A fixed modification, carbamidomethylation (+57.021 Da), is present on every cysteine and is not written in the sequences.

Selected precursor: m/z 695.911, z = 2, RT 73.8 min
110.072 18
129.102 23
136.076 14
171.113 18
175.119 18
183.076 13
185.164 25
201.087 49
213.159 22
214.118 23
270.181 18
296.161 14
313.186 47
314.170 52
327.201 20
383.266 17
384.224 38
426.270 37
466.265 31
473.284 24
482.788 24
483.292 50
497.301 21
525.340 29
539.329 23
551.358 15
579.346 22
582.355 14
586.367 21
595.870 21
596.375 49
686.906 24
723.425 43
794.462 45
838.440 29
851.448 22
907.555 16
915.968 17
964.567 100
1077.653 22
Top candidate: EALIGLAHIAVQR
Confidence: 0.99
Mods: none
Chemical formula: C62H107N19O17
Monoisotopic mass: 1389.8092 Da
Share of listed intensity explained: 52%
Protein match: Octaprenyl diphosphate synthase (ispB, P0AD57)
Protein's organism: Escherichia coli
Neutral mass: 1389.807 Da
Annotation: 964.567 (y9+), 314.170 (b3+), 201.087 (b2+), 794.462 (y7+), 723.425 (y6+), 466.265 (b5-H2O+), 473.284 (y4+), 686.906 (prec-H2O++), 482.788 (y9++), 539.329 (y10++), 579.346 (b6-H2O+), 1077.653 (y10+), 595.870 (y11++), 586.367 (y5+), 110.072 (imm H), 175.119 (y1+), 171.113 (int(IG)), 296.161 (b3-H2O+), 183.076 (b2-H2O+)

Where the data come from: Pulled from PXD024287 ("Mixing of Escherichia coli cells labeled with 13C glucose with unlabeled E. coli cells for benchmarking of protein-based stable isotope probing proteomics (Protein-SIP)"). This one is from Escherichia coli. The digestion used trypsin. Instrument: Q Exactive Plus, HCD.